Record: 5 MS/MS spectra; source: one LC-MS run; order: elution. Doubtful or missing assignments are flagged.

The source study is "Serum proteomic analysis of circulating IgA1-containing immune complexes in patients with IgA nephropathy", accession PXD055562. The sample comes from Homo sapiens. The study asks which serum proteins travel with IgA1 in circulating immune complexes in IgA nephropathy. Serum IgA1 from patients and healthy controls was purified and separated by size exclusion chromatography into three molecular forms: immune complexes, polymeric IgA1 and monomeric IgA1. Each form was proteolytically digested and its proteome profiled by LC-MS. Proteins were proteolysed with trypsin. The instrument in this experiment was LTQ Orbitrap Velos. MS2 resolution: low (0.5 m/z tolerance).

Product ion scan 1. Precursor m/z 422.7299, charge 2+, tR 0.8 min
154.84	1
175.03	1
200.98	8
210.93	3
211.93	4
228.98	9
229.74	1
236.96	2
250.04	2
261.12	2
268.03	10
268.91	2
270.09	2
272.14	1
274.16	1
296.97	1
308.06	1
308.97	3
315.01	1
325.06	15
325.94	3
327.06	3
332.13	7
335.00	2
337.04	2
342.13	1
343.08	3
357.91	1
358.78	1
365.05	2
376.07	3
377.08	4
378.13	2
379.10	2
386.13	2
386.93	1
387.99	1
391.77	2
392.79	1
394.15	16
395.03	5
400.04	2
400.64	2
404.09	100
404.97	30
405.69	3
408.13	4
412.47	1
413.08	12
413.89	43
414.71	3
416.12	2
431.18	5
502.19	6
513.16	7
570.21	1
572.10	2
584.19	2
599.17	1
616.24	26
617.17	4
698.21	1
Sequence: DLNAVANK [firm]
Error: +0.3 ppm
Protein match: Apolipoprotein B-100 (APOB, P04114)
Fragment ions: y2 +NK 261.12, y3 +A 332.13, y4 +V 431.18, y5 +A 502.19, y6 +N 616.24, b2 +DL 228.98, b3 +N 343.08, b5 +AV 513.16, b2-H2O 210.93, b3-H2O 325.06, a2 200.98, a4 386.13, p-H2O 2+ 413.89, y6 M+1 617.17

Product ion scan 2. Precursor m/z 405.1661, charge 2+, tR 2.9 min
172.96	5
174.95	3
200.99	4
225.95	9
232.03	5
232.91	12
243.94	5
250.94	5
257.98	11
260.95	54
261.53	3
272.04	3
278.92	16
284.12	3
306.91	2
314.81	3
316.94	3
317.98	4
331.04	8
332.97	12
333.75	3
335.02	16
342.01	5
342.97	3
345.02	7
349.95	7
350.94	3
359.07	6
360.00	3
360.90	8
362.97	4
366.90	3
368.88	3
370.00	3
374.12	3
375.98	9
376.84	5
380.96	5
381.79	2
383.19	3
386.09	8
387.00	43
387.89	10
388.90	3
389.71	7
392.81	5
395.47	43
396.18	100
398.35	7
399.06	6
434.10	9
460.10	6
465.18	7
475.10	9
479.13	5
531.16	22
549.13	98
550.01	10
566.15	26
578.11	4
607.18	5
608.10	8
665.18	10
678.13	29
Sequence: MEDVCGR [firm]
Error: -3.8 ppm
Protein match: Apolipoprotein E (APOE, P02649)
Fragment ions: y1 +R 174.95, y2 +G 232.03, y3 +C 335.02, y4 +V 434.10, y5 +D 549.13, y6 +E 678.13, b2 +ME 260.95, b3 +D 375.98, b4 +V 475.10, b5 +C 578.11, y3-NH3 317.98, y5-H2O 531.16, a2 232.91, p-H2O 2+ 396.18, y5 M+1 550.01

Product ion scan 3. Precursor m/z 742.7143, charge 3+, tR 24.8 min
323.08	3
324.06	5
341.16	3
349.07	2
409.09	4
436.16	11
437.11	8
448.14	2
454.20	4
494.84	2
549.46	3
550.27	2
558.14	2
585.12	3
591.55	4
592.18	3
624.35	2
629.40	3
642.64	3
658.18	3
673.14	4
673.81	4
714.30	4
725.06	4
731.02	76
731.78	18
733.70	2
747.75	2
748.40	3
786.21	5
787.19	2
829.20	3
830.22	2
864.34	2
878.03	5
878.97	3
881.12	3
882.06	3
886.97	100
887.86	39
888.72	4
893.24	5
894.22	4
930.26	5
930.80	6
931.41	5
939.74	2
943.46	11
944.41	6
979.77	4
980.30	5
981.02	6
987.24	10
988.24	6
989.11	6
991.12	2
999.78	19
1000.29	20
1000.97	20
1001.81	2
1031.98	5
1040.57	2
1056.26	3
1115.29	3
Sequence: QVLLPSKDVMQGTDEHVVCK [firm]
Error: +1.2 ppm
Protein match: Immunoglobulin heavy constant mu (IGHM, P01871)
Fragment ions: y3 +VCK 349.07, y4 +V 448.14, y5 +H 585.12, y6 +E 714.30, y7 +D 829.20, y8 +T 930.26, y9 +G 987.24, y10 +Q 1115.29, y12 2+ +VM 673.14, y13 2+ +D 731.02, y16 2+ +PSK 886.97, y17 2+ +L 943.46, y18 2+ +L 1000.29, b3 +QVL 341.16, b4 +L 454.20, b3-H2O 323.08, b3-NH3 324.06, b4-H2O 436.16, b8-NH3 864.34, y7 M+1 830.22, y9 M+1 988.24

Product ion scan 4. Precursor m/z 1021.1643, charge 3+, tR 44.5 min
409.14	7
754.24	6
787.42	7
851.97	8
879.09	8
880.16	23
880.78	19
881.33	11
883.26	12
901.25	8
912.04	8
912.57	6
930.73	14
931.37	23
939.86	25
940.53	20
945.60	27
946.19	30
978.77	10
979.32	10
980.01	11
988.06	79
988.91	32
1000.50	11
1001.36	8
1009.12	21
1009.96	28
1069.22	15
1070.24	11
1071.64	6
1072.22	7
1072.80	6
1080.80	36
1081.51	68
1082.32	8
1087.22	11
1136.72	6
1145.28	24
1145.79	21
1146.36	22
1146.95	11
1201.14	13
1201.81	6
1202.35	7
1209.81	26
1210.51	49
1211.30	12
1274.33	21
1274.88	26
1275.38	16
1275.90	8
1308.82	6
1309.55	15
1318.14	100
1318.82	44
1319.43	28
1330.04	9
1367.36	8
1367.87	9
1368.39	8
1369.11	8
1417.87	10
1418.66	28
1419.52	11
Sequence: ILTVSEEEWNTGETYTCVVAHEALPNR [firm]
Error: +6.9 ppm
Protein match: Immunoglobulin heavy constant mu (IGHM, P01871)
Fragment ions: y12 1309.55, y14 2+ +TY 787.42, y15 2+ +E 851.97, y16 2+ +G 880.78, y17 2+ +T 931.37, y18 2+ +N 988.06, y19 2+ +W 1080.80, y20 2+ +E 1145.79, y21 2+ +E 1210.51, y22 2+ +E 1274.88, y23 2+ +S 1318.14, y23 3+ 879.09, y24 2+ +V 1367.87, y19-H2O 2+ 1072.22, y20-H2O 2+ 1136.72, b4-H2O 409.14, b19-H2O 2+ 1069.22

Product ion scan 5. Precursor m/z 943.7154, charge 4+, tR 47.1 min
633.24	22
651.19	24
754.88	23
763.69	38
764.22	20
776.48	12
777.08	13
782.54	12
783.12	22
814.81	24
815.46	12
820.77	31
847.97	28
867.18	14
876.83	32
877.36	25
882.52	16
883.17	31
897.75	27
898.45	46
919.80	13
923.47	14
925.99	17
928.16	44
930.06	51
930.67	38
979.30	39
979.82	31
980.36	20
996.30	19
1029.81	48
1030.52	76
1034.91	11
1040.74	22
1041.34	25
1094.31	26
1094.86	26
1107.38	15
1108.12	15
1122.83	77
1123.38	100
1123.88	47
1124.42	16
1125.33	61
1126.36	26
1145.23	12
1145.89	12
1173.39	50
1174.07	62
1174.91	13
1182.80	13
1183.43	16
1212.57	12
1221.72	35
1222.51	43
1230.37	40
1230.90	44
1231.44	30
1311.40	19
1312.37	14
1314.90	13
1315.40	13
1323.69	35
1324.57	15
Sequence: unidentified